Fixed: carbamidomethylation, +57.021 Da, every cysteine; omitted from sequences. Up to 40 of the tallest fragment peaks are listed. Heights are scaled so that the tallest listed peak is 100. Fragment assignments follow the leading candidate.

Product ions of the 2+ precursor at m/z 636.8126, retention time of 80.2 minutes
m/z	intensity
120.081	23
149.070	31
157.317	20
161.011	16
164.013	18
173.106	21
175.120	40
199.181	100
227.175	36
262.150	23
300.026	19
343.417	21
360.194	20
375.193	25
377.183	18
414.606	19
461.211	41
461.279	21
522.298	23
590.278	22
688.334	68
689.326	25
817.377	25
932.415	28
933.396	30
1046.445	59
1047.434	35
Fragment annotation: [(175.120, "y1 +R"), (461.211, "y4 +GND"), (688.334, "y7 +GGI"), (817.377, "y8 +E"), (1046.445, "y10 +ND"), (227.175, "b2 +LL"), (199.181, "a2")]
Proposed sequence: LLNDEGGIGNDR
P(correct): 99%
Modified residues: none
Calculated mass: 1271.6106 Da
Mass error: +0.0 ppm
Bond coverage: 5 of 11
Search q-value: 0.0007
Source protein: Uncharacterized protein (LOC112273921, A0A2K1IQC0)
Species: Physcomitrium patens
Observed mass: 1271.611 Da
Order not shown by the fragments: N3-D4, G6-I8, G9-D11

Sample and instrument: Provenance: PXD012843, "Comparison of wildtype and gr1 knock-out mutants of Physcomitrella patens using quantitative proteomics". Sample from Physcomitrium patens. Protease used: trypsin. Tandem mass spectra were obtained on Q Exactive by means of HCD fragmentation.